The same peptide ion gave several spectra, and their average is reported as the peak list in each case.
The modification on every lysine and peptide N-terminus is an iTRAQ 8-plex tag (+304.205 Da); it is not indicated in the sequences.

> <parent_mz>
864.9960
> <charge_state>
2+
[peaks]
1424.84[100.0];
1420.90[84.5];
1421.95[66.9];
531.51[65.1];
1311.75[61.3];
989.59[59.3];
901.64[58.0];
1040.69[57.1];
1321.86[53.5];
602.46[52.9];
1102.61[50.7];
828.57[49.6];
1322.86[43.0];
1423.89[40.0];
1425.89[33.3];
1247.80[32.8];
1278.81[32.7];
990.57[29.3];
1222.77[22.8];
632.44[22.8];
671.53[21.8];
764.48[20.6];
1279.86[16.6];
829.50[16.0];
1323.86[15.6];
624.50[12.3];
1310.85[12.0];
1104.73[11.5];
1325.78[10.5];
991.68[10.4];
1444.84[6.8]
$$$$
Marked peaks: {"b2": 531.51, "b3": 602.46, "b4-H2O": 671.53, "y4": 828.57, "y4 iso1": 829.50, "b6": 901.64, "y6": 1040.69, "b9": 1278.81, "b9 iso1": 1279.86, "y9": 1311.75}
Matches:
#1 LIASPDMM[+15.9949]VK (60%)
#2 LIASPDM[+15.9949]MVK (35%)
Positional isomers that this scan does not fully resolve.
Protein match: Large ribosomal subunit protein uL1c (RPL1, Q9LY66)

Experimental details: In terms of species, the sample is from Arabidopsis thaliana. Fragment ions were generated by CID. The fragment scans are low resolution (about ±0.5 m/z).